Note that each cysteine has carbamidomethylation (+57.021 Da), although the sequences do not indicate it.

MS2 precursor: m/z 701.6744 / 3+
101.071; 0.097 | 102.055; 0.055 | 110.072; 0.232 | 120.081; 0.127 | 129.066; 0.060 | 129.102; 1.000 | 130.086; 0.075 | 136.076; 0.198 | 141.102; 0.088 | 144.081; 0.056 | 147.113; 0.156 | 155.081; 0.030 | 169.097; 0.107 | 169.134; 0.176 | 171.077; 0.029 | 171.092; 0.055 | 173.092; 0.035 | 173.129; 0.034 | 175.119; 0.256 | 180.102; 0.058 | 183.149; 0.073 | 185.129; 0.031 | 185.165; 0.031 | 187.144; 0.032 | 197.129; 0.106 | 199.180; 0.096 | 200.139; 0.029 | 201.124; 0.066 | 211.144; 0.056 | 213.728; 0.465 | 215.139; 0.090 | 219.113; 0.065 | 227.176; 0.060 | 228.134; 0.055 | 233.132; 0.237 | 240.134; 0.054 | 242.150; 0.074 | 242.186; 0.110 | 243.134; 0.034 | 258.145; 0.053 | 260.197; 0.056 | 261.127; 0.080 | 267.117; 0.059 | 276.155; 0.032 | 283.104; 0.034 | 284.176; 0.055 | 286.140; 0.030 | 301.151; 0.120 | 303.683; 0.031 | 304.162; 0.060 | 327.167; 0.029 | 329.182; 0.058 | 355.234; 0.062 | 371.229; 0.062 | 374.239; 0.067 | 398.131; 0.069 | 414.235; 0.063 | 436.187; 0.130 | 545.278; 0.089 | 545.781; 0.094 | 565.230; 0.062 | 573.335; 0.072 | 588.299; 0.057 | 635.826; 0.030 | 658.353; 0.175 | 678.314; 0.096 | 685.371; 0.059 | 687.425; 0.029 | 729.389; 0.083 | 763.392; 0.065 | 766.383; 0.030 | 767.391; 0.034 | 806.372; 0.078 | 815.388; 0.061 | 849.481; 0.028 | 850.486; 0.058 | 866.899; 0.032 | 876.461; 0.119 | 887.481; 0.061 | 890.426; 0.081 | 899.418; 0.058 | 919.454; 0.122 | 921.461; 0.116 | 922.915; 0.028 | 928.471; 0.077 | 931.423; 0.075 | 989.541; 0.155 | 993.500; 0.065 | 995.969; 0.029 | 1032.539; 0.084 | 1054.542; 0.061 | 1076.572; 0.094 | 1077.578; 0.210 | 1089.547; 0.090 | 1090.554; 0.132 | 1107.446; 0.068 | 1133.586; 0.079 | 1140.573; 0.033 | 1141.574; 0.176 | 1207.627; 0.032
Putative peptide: LKEADEM[Oxidation]HTLLQLECEK
Match confidence: near certain
Formula: C88H147N23O32S2
Calculated monoisotopic mass: 2102.0024 Da
Precursor mass error: -0.5 ppm
Taxon: Homo sapiens
Peak labels:
101.07 → immonium Q
102.06 → immonium E
110.07 → immonium H
129.10 → y1-18
130.09 → y1-17
147.11 → y1
242.19 → b2
258.15 → y2-18
276.16 → y2
371.23 → b3
436.19 → y3
565.23 → y4
635.83 → y10^2+
678.31 → y5
806.37 → y6
866.90 → y14^2+
899.42 → y15-64^2+
919.45 → y7
922.92 → y15-17^2+
931.42 → y15^2+
1032.54 → y8
1133.59 → y9

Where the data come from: Experimental condition: material: SDS-PAGE gel band of immunoprecipitate; treatment: immunoprecipitation with monoclonal antibody; extract: antibody pull-down, in-gel digest. The proteins underwent trypsin digestion. Dissociation method: HCD.